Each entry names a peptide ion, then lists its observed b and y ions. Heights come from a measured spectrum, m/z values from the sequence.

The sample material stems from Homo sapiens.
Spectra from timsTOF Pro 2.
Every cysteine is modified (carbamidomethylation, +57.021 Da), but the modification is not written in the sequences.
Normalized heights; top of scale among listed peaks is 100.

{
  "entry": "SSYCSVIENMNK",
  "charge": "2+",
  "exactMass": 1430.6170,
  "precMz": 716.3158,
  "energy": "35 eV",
  "data": [[338.135, 34, "b3+"], [392.196, 63, "y3+"], [506.239, 85, "y4+"], [585.197, 60, "b5+"], [635.282, 42, "y5+"], [748.366, 37, "y6+"], [797.350, 100, "b7+"], [847.434, 16, "y7+"], [926.392, 39, "b8+"], [934.466, 37, "y8+"], [1094.497, 82, "y9+"], [1257.560, 68, "y10+"]]
}

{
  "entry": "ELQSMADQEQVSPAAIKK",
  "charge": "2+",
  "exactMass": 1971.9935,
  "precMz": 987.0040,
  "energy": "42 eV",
  "data": [[243.134, 34, "b2+"], [275.208, 100, "y2+"], [388.292, 36, "y3+"], [458.225, 86, "b4+"], [459.329, 49, "y4+"], [589.265, 14, "b5+"], [627.419, 62, "y6+"], [660.302, 74, "b6+"], [714.451, 33, "y7+"], [775.329, 14, "b7+"], [813.519, 71, "y8+"], [903.388, 32, "b8+"], [941.578, 47, "y9+"], [1070.620, 15, "y10+"], [1198.679, 73, "y11+"], [1259.557, 55, "b11+"], [1313.706, 29, "y12+"], [1346.589, 16, "b12+"], [1384.743, 33, "y13+"], [1515.784, 48, "y14+"], [1585.716, 15, "b15+"], [1602.816, 32, "y15+"]]
}

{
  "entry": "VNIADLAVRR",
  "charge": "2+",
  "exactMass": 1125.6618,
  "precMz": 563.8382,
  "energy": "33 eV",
  "data": [[327.203, 42, "b3+"], [501.326, 64, "y4+"], [513.267, 11, "b5+"], [614.410, 14, "y5+"], [626.351, 29, "b6+"], [800.474, 22, "y7+"], [952.557, 100, "b9+"], [1027.601, 63, "y9+"]]
}

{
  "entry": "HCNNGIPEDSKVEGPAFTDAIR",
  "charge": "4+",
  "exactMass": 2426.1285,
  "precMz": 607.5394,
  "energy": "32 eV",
  "data": [[288.203, 23, "y2+"], [298.097, 63, "b2+"], [359.240, 23, "y3+"], [474.267, 38, "y4+"], [575.315, 100, "y5+"], [722.383, 39, "y6+"], [793.420, 40, "y7+"], [890.473, 74, "y8+"], [947.495, 11, "y9+"], [951.484, 25, "y18++"], [1505.759, 23, "y14+"]]
}

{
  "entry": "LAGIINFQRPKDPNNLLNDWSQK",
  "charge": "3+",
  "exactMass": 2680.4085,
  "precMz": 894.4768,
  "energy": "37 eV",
  "data": [[242.150, 22, "b3+"], [355.234, 10, "b4+"], [362.203, 44, "y3+"], [468.318, 21, "b5+"], [548.283, 100, "y4+"], [582.361, 10, "b6+"], [663.310, 29, "y5+"], [664.833, 47, "y11++"], [677.385, 67, "b12++"], [777.353, 50, "y6+"], [890.437, 24, "y7+"], [896.497, 51, "b16++"], [912.971, 28, "y15++"], [953.039, 13, "b17++"], [977.000, 24, "y16++"], [1003.521, 52, "y8+"], [1050.535, 45, "y17++"], [1067.574, 12, "b19++"], [1107.556, 13, "y18++"], [1164.098, 34, "y19++"], [1204.130, 34, "b21++"], [1249.151, 10, "y21++"], [1268.159, 10, "b22++"], [1328.659, 23, "y11+"], [1353.764, 20, "b12+"], [1443.686, 38, "y12+"]]
}

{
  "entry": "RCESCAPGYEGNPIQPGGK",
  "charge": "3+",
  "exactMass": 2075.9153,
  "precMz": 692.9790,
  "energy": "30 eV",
  "data": [[348.706, 62, "y7++"], [358.208, 70, "y4+"], [459.681, 38, "b8++"], [486.267, 56, "y5+"], [541.213, 36, "b9++"], [599.351, 36, "y6+"], [605.734, 41, "b10++"], [634.245, 31, "b11++"], [657.328, 29, "y13++"], [693.244, 22, "b5+"], [696.404, 100, "y7+"], [764.281, 51, "b6+"], [860.364, 35, "b15++"], [867.468, 19, "y9+"], [918.356, 10, "b8+"], [1081.419, 39, "b9+"], [1159.574, 17, "y11+"], [1210.462, 37, "b10+"], [1267.483, 9, "b11+"], [1381.526, 19, "b12+"]]
}

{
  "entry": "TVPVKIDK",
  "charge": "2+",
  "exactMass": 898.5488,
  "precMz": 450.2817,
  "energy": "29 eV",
  "data": [[262.140, 25, "y2+"], [375.224, 36, "y3+"], [503.319, 47, "y4+"], [602.387, 32, "y5+"], [699.440, 100, "y6+"]]
}

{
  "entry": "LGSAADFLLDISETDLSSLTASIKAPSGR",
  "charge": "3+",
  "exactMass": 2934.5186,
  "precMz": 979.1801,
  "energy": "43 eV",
  "data": [[258.145, 23, "b3+"], [400.219, 59, "b5+"], [416.225, 21, "y4+"], [487.262, 40, "y5+"], [494.283, 96, "y10++"], [615.357, 44, "y6+"], [637.857, 44, "y13++"], [662.314, 50, "b7+"], [694.399, 90, "y14++"], [728.441, 10, "y7+"], [751.912, 45, "y15++"], [775.398, 22, "b8+"], [802.436, 23, "y16++"], [815.473, 40, "y8+"], [866.957, 100, "y17++"], [886.510, 56, "y9+"], [888.483, 57, "b9+"], [910.473, 24, "y18++"], [967.015, 30, "y19++"], [987.558, 10, "y10+"], [1003.509, 50, "b10+"], [1024.529, 58, "y20++"], [1081.071, 36, "y21++"], [1116.594, 48, "b11+"], [1137.613, 48, "y22++"], [1211.147, 70, "y23++"], [1268.661, 30, "y24++"], [1274.706, 10, "y13+"], [1304.179, 21, "y25++"], [1339.698, 30, "y26++"], [1548.743, 22, "b15+"], [1603.865, 20, "y16+"]]
}

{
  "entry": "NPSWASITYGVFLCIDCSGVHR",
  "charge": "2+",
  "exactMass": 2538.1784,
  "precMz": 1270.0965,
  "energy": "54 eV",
  "data": [[555.300, 91, "y5+"], [556.251, 15, "b5+"], [643.283, 29, "b6+"], [715.330, 100, "y6+"], [830.357, 13, "y7+"], [1363.625, 27, "y11+"]]
}

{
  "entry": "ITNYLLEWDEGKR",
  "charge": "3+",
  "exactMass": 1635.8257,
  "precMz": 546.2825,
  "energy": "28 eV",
  "data": [[460.217, 51, "y7++"], [489.278, 77, "y4+"], [492.245, 27, "b4+"], [573.301, 64, "y9++"], [604.305, 88, "y5+"], [790.384, 47, "y6+"], [919.427, 35, "y7+"], [1032.511, 100, "y8+"], [1033.535, 11, "b8+"]]
}